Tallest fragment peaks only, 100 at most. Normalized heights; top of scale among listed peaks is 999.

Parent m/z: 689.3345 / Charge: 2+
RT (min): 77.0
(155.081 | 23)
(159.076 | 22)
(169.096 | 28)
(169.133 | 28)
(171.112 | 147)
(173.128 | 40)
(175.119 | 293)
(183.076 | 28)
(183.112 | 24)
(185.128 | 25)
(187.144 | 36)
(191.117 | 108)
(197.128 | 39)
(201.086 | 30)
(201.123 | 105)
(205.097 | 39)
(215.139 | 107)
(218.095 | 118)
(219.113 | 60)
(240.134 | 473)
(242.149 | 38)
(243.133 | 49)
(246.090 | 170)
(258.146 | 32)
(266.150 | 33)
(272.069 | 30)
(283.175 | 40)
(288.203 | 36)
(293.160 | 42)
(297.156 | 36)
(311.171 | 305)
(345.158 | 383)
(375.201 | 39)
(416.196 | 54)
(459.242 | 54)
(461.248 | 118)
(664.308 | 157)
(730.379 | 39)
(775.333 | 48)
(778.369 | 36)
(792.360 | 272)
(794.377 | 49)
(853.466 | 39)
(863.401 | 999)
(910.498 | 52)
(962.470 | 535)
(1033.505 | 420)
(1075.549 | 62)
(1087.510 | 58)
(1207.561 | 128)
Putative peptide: GLC(pam)AVAQC(cam)ESLR 90%
Modifications: propionamide on C3 and carbamidomethylation on C8
Molecular formula: C55H96N18O19S2
Calculated monoisotopic mass: 1376.6541 Da
Mass error: +0.3 ppm
Bonds covered: 8 of 11
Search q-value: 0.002
Observed mass: 1376.654 Da
Explained peaks: 171.112 [b2], 173.128 [internal SL-CO], 175.119 [y1], 183.112 [internal SL-H2O], 201.123 [internal SL], 218.095 [internal C(pam)A-CO], 242.149 [internal AVA], 246.090 [internal C(pam)A], 288.203 [y2], 345.158 [b3], 416.196 [b4], 664.308 [y5], 775.333 [y6-NH3], 792.360 [y6], 863.401 [y7], 962.470 [y8], 1033.505 [y9], 1207.561 [y10]

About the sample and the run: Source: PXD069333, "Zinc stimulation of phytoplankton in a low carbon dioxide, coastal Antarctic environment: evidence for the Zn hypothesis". Conditions of this sample: organism: marine phytoplankton community (marine metagenome); material: seawater particulate biomass on GFF filter; setting: coastal Antarctic surface ocean, shipboard incubation. The proteins were cleaved with trypsin. The instrument in this experiment was Orbitrap Fusion.